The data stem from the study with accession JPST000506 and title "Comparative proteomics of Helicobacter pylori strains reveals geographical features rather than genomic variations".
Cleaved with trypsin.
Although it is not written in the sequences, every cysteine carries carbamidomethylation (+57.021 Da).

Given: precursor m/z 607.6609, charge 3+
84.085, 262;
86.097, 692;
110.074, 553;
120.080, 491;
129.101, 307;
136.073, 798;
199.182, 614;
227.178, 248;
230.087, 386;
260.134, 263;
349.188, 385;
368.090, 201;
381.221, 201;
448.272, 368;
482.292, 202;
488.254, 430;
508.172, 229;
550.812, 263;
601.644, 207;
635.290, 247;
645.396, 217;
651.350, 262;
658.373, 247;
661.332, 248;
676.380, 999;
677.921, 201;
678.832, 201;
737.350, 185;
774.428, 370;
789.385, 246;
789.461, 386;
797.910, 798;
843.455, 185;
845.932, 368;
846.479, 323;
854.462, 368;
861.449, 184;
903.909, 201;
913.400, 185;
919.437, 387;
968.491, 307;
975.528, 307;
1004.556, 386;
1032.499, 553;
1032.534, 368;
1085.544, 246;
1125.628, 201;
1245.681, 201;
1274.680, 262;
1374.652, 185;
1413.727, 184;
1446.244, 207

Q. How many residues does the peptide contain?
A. Number of residues: 16.

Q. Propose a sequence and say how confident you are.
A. IIDRFESNGLEVVAMK
Assignment confidence: very strong
Also possible: none

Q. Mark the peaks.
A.
- 349.188: y3
- 448.272: y4
- 676.380: y6
- 789.461: y7
- 846.479: y8
- 797.910: y14^2
- 854.462: y15^2
- 227.178: b2
- 645.396: b5
- 774.428: b6
- 861.449: b7
- 975.528: b8
- 488.254: b8^2
- 1032.499: b9
- 1274.680: b11
- 129.101: y1-H2O
- 658.373: y6-H2O
- 789.385: y14-NH3^2
- 845.932: y15-NH3^2
- 843.455: b7-H2O
- 678.832: b12-NH3^2
- 199.182: a2
- 601.644: p-H2O^3
- 84.085: K-NH3 immonium
- 86.097: L/I immonium
- 120.080: F immonium

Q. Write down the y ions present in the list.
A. y3, y4, y6, y7, y8, y14 and y15.

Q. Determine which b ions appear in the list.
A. b2, b5, b6, b7, b8, b9 and b11.